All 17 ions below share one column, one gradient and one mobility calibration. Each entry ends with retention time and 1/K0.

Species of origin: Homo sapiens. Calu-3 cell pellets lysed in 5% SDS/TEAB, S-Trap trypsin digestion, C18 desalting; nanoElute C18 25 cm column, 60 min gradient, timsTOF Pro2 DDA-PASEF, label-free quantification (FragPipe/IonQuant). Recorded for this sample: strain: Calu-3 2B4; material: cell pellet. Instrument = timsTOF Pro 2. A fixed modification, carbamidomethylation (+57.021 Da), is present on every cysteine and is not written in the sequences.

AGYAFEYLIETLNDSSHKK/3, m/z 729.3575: 46.5 min, 1/K0 0.942
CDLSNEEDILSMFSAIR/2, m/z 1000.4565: 54.0 min, 1/K0 1.168
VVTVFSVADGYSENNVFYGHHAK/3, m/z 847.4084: 40.0 min, 1/K0 1.040
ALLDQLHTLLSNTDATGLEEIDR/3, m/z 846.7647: 52.8 min, 1/K0 0.967
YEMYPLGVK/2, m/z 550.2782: 34.6 min, 1/K0 0.871
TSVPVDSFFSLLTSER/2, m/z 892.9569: 53.7 min, 1/K0 1.113
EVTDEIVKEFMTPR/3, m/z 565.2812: 44.2 min, 1/K0 0.882
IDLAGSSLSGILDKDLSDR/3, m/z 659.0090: 45.3 min, 1/K0 0.853
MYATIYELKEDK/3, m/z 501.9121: 30.0 min, 1/K0 0.823
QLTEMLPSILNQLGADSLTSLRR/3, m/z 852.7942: 53.5 min, 1/K0 1.068
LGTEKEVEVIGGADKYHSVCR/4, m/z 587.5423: 24.8 min, 1/K0 0.880
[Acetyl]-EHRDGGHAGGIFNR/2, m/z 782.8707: 22.9 min, 1/K0 1.010
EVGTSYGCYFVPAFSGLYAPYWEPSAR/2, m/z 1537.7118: 54.3 min, 1/K0 1.405
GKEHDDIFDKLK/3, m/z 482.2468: 20.6 min, 1/K0 0.759
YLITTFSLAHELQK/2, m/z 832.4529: 41.8 min, 1/K0 1.170
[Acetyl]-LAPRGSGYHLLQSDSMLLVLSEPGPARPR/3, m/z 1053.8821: 42.4 min, 1/K0 1.358
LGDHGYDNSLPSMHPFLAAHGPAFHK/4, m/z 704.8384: 35.3 min, 1/K0 0.978